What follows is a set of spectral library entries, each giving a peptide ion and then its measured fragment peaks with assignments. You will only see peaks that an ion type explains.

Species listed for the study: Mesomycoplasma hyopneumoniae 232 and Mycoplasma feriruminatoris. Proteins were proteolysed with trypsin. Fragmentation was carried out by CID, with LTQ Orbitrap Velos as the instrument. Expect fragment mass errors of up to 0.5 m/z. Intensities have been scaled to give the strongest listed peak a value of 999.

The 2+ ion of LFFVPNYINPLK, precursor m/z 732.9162
233.10/55 = a2
261.09/103 = b2
357.28/24 = y3
408.22/220 = b3
409.21/43 = b3 iso1
471.28/29 = y4
479.47/183 = a4
507.32/93 = b4
508.33/22 = b4 iso1
529.41/34 = y9^2
584.46/19 = y5
676.74/21 = y11^2
958.60/999 = y8
959.59/428 = y8 iso1
994.67/20 = b8
995.66/10 = b8 iso1
1057.61/85 = y9
1058.69/44 = y9 iso1
1204.75/107 = y10
Assignment confidence: very high, 99%

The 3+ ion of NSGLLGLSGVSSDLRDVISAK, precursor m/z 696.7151
259.03/34 = b3
372.13/42 = b4
451.40/34 = y8^2
467.16/21 = b5-H2O
485.18/44 = b5
552.45/21 = y10^2
596.01/32 = y11^2
717.56/232 = y14^2
774.10/142 = y15^2
802.66/999 = y16^2
859.22/688 = y17^2
915.73/80 = y18^2
944.31/220 = y19^2
Assignment confidence: very high, 99%

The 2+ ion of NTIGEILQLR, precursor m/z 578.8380
216.04/91 = b2
288.17/66 = y2
311.13/114 = b3-H2O
329.14/94 = b3
416.23/283 = y3
471.41/123 = y8^2
497.24/104 = b5-H2O
521.97/62 = y9^2
529.34/347 = y4
642.42/194 = y5
643.49/67 = y5 iso1
724.36/92 = b7-NH3
771.45/132 = y6
828.48/999 = y7
829.52/303 = y7 iso1
941.67/344 = y8
942.63/108 = y8 iso1
Assignment confidence: very high, 99%